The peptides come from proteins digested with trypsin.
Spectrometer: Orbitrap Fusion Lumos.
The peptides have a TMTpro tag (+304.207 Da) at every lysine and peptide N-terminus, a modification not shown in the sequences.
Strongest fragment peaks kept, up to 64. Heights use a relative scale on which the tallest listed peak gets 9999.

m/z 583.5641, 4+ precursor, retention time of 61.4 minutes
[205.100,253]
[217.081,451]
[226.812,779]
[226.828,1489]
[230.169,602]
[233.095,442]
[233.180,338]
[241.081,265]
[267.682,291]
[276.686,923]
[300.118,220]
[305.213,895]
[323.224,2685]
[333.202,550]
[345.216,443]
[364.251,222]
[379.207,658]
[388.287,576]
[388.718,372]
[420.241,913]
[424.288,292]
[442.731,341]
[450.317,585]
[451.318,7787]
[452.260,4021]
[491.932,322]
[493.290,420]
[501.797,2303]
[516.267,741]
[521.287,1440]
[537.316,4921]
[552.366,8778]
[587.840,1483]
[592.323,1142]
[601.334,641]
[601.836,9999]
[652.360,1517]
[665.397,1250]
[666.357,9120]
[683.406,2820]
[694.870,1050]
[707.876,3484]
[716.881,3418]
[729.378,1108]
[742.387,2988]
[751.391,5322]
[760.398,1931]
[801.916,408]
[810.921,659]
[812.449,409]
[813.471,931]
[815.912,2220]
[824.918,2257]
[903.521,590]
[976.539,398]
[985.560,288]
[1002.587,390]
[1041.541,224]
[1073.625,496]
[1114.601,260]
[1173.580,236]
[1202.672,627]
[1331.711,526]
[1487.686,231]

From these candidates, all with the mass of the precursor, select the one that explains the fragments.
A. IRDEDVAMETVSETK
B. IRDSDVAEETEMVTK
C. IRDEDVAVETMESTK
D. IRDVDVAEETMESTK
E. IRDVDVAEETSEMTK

Best fit: E
Matching the b and y ions to the spectrum gives 4 for A, 4 for B, 9 for C, 15 for D and 19 for E.

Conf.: 99%
Annotated peaks:
205.100 → int. MT-CO
217.081 → int. SE
233.095 → int. MT
267.682 → y2-H2O++
276.686 → y2++
305.213 → whole tag
333.202 → y3-H2O++
345.216 → b3++
451.318 → y1
452.260 → b5++
501.797 → b6++
537.316 → b7++
552.366 → y2
601.836 → b8++
665.397 → y3-H2O
666.357 → b9++
683.406 → y3
707.876 → b10-H2O++
716.881 → b10++
751.391 → b11-H2O++
760.398 → b11++
812.449 → y4
815.912 → b12-H2O++
824.918 → b12++
903.521 → b5
985.560 → b6-NH3
1002.587 → b6
1073.625 → b7
1202.672 → b8
1331.711 → b9